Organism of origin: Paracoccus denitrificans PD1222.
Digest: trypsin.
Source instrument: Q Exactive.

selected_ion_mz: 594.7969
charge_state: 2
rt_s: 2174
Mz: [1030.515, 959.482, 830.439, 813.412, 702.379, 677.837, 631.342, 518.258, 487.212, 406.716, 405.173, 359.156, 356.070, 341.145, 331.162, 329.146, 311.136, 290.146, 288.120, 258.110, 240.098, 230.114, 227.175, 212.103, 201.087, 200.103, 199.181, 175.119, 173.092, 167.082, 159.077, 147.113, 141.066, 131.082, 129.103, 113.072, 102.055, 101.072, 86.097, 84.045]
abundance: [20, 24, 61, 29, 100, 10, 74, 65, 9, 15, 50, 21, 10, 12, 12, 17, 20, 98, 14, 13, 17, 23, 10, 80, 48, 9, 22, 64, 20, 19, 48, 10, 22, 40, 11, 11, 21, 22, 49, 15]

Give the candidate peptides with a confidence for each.
#1 ASAEQALIDDR [99%]

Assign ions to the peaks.
84.045 Imm-E-H2O
86.097 Imm-L/I
101.072 Imm-Q
102.055 Imm-E
131.082 a2
141.066 b2-H2O
159.077 b2
173.092 internal AE-CO
175.119 y1
199.181 internal LI-CO
200.103 internal QA
201.087 internal AE
212.103 b3-H2O
227.175 internal LI
230.114 b3
240.098 internal EQ-H2O
258.110 internal EQ
288.120 internal SAE
290.146 y2
311.136 internal AEQ-H2O
329.146 internal AEQ
331.162 a4
341.145 b4-H2O
359.156 b4
405.173 y3
406.716 y7-H2O^2
487.212 b5
518.258 y4
631.342 y5
702.379 y6
813.412 y7-NH3
830.439 y7
959.482 y8
1030.515 y9

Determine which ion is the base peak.
Ion: y6. m/z: 702.379. Corresponds to the last 6 residues (ALIDDR), charge 1+.

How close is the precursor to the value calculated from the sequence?
Compared with the calculated m/z (594.7964), the error amounts to +0.9 ppm.

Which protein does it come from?
Parvulin-like PPIase (Pden_0899, A1B0G6), residues 63 to 73.